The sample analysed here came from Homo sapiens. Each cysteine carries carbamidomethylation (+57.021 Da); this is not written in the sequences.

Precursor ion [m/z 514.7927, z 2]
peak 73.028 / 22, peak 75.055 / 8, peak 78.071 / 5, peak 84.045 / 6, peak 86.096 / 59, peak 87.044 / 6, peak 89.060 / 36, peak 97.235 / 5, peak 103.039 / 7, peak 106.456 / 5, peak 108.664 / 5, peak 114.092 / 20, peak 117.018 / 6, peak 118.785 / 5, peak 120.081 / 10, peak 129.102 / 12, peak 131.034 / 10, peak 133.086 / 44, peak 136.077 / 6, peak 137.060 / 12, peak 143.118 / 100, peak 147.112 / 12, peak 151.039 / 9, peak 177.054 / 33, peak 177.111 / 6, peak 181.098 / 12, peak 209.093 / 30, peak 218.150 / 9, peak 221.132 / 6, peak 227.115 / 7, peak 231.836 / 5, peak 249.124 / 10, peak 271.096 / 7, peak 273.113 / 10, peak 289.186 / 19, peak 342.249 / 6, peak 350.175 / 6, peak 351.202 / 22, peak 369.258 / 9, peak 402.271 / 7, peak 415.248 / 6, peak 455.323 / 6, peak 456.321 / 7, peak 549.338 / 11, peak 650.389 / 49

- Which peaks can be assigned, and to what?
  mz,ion
84.045,a(1)
86.096,immonium L/I
120.081,immonium F
129.102,y(1)-H2O
147.112,y(1)
181.098,a(2)
209.093,b(2)
218.150,y(2)
289.186,y(3)
402.271,y(4)
549.338,y(5)
650.389,y(6)

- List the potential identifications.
  (-nh3)-QPGITFIAAK
Reliability: 99%

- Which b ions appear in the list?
  b2.